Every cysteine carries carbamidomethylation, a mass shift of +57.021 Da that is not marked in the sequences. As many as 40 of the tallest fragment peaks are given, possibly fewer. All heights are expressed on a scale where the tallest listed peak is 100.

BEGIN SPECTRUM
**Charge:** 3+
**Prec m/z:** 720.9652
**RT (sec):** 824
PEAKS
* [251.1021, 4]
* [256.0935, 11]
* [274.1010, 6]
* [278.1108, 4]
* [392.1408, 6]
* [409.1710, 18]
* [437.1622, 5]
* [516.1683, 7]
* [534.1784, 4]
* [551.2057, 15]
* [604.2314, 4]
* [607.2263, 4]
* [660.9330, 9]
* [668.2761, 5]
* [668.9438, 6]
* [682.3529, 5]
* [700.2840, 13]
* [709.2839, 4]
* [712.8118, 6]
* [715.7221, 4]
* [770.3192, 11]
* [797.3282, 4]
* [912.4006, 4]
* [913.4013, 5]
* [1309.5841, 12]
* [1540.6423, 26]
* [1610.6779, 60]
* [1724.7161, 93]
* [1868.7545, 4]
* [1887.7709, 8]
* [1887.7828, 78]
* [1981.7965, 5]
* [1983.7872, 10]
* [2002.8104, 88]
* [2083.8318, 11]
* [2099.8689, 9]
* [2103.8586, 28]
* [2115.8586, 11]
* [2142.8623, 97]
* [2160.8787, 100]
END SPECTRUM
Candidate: GTDYNADDLM(+15.99)HDDQPFYK, confident
Modifications: oxidation on M10; Chemical formula: C93H129N23O35S; Mass error: -0.2 ppm; Share of listed intensity explained: 70%; Cleavages seen: 10 of 17; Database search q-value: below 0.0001; Taxon: Saccharomyces cerevisiae; Neutral mass: 2159.874 Da
Assignments:
prec: 2160.8787
y14: 1724.7161
y16: 2002.8104
y15: 1887.7828
y13: 1610.6779
y17: 2103.8586
a4: 409.1710
b5: 551.2057
y10: 1309.5841
y12^2: 770.3192
b3-H2O: 256.0935
b3: 274.1010
y11^2: 712.8118
y5: 682.3529
b4: 437.1622
y16^3: 668.2761
y13-NH3^2: 797.3282
b6-H2O: 604.2314
b5-NH3: 534.1784
YN internal: 278.1108
y7: 912.4006

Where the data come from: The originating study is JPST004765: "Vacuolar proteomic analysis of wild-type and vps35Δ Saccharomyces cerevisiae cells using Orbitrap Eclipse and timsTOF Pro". The sample under study is from Saccharomyces cerevisiae. Recorded for this sample: strain: BY4741; material: isolated vacuoles; genotype: wild type; time: stationary phase. enzyme=trypsin.